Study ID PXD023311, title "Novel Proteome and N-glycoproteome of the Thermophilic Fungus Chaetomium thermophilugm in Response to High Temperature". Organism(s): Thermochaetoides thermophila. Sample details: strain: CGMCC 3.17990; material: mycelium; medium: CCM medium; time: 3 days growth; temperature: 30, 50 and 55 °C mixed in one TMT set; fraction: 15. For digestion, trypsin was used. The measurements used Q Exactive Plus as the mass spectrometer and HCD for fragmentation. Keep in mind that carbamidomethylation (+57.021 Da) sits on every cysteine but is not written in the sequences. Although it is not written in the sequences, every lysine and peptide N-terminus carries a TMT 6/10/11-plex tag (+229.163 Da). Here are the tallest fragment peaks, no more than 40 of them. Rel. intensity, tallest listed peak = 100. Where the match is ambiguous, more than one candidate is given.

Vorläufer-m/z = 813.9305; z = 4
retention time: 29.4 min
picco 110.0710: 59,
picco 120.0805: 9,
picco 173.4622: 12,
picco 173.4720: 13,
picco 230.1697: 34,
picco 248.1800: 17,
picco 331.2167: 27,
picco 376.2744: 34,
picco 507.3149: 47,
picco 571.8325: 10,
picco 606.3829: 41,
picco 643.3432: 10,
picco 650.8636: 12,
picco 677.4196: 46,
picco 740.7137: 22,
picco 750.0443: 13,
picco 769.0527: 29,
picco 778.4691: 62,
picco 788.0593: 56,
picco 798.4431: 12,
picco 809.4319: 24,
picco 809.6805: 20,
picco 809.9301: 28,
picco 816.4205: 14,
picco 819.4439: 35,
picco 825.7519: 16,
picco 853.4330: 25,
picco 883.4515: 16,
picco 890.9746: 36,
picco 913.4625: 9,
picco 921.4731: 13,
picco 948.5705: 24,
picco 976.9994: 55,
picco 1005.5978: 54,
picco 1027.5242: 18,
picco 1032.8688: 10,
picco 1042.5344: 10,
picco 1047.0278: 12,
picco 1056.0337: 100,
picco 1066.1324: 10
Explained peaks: 376.2744 is y1 +K | 507.3149 is y2 +M | 606.3829 is y3 +V | 677.4196 is y4 +A | 778.4691 is y5 +T | 948.5705 is y7 +GL | 1005.5978 is y8 +G | 571.8325 is y9(2+) +H | 650.8636 is y11(2+) +TG | 331.2167 is b1 +T | 819.4439 is b5 | 643.3432 is b8(2+) +YFR | 890.9746 is b13(2+) | 976.9994 is b15(2+) +GD | 1027.5242 is b16(2+) +T | 1056.0337 is b17(2+) +G | 750.0443 is b18(3+) +H | 769.0527 is b19(3+) +G | 788.0593 is b20(3+) +G | 825.7519 is b21(3+) +L | 1047.0278 is b17-H2O(2+) | 809.4319 is prec-H2O(4+) | 809.6805 is prec-NH3(4+) | 110.0710 is immonium H | 120.0805 is immonium F | 230.1697 is cleaved tag | 809.9301 is prec-NH3(4+) iso1
First choice: TPYIDYFRPIVADGDTGHGGLTAVMK
Confidence: very strong
Modifications: only the fixed ones | Molecular formula: C142[13C]8H232N34[15N]2O42S | Matched intensity: 83% | Bond coverage: 15 of 25 | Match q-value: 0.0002 | Protein match: Isocitrate lyase (CTHT_0010800, G0S0P9) | Residues: 182-207 | Species: Chaetomium thermophilum | Residues the ladder does not order: P2-D5, Y6-R8, P9-D13, G14-D15